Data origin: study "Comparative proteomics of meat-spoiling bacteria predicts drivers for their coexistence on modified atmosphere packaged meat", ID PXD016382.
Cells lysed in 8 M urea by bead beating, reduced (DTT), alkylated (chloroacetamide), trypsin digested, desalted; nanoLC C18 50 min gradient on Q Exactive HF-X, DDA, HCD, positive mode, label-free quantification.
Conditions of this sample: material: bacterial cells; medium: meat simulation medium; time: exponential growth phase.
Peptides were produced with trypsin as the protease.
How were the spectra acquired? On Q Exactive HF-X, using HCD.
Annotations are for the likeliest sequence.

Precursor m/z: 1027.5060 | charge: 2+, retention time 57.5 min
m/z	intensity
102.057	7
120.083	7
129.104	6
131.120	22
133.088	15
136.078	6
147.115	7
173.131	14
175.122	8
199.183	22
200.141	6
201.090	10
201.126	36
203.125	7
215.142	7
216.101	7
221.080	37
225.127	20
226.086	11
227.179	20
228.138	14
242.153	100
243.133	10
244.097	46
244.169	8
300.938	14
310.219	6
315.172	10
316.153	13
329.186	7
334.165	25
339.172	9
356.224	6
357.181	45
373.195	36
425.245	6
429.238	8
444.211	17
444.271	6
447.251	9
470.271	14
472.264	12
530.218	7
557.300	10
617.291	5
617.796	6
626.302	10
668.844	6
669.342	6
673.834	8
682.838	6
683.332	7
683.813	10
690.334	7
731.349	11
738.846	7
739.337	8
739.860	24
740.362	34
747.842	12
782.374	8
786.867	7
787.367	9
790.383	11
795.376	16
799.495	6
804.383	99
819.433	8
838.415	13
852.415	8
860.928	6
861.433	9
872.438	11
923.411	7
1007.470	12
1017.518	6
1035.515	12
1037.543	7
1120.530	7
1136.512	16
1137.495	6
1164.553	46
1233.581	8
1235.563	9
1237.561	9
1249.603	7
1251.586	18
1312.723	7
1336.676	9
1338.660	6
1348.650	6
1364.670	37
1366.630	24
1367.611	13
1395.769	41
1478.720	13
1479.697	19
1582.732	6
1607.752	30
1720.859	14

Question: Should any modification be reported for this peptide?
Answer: No, there is none to report.

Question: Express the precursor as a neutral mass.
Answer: Result 2052.997 Da; calc: (m/z − 1.00728) × 2.

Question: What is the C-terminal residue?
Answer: Aspartate [D].

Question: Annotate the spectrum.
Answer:
mz,ion
221.080,y2
334.165,y3
447.251,y4
690.334,y6
1338.660,y11
1582.732,y13
242.153,b2
373.195,b3
472.264,b4
872.438,b7
1035.515,b8
1164.553,b9
1251.586,b10
626.302,b10²⁺
1364.670,b11
682.838,b11²⁺
1478.720,b12
739.860,b12²⁺
1607.752,b13
804.383,b13²⁺
1720.859,b14
860.928,b14²⁺
316.153,y3-H2O
429.238,y4-H2O
225.127,b2-NH3
1233.581,b10-H2O
617.291,b10-H2O²⁺
673.834,b11-H2O²⁺
731.349,b12-NH3²⁺
795.376,b13-H2O²⁺
852.415,b14-NH3²⁺
444.271,a4
1336.676,a11
173.131,int SL-CO
199.183,int LL-CO
200.141,int LN-CO
201.126,int SL
216.101,int NE-CO
226.086,int NE-H2O
227.179,int LL
228.138,int LN
244.097,int NE
315.172,int SLN
339.172,int LNE-H2O
356.224,int ELL
357.181,int LNE
444.211,int ESLN
470.271,int LNEL
102.057,Imm-E
136.078,Imm-Y
617.796,b10-H2O²⁺ iso1
740.362,b12²⁺ iso1
861.433,b14²⁺ iso1

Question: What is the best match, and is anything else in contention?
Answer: LQMVEDRYESLNELLSD (secure)

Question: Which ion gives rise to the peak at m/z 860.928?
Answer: m/z 860.928 = b14²⁺; the first 14 residues (LQMVEDRYESLNEL), charge 2+.